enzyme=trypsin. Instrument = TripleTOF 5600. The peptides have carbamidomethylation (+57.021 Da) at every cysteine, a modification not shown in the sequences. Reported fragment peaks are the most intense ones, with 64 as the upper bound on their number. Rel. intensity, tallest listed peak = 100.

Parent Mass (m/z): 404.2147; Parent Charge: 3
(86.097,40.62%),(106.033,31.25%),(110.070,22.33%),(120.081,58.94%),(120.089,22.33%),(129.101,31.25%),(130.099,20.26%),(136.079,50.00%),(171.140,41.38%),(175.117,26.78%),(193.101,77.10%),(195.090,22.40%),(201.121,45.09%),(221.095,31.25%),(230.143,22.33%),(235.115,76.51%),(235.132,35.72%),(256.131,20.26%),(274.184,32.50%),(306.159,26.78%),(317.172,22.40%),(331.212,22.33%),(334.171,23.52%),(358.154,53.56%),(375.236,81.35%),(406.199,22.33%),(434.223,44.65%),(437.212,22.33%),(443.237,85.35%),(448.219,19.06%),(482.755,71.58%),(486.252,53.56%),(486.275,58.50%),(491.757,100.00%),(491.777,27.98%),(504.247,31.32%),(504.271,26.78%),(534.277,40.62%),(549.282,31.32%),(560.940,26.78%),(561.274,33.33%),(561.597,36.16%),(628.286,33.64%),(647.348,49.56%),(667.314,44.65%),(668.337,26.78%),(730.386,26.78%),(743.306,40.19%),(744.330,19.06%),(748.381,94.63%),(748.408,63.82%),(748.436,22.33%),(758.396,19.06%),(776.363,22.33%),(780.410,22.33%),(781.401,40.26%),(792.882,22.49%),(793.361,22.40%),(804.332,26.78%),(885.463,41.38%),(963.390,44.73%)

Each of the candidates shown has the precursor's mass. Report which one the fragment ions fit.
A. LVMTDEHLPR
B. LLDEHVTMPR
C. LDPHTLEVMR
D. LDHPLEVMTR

LDPHTLEVMR (C). Matching b and y ions: 3 for A, 2 for B, 9 for C and 4 for D.

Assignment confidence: high, 90%
Peak annotations: 86.10 -> imm. L/I, 110.07 -> imm. H, 175.12 -> y1, 201.12 -> a2, 306.16 -> y2, 434.22 -> y7-H2O++, 443.24 -> y7++, 482.76 -> y8-H2O++, 491.76 -> y8++, 534.28 -> y4, 549.28 -> y9++, 647.35 -> y5, 730.39 -> y6-H2O, 748.41 -> y6, 885.46 -> y7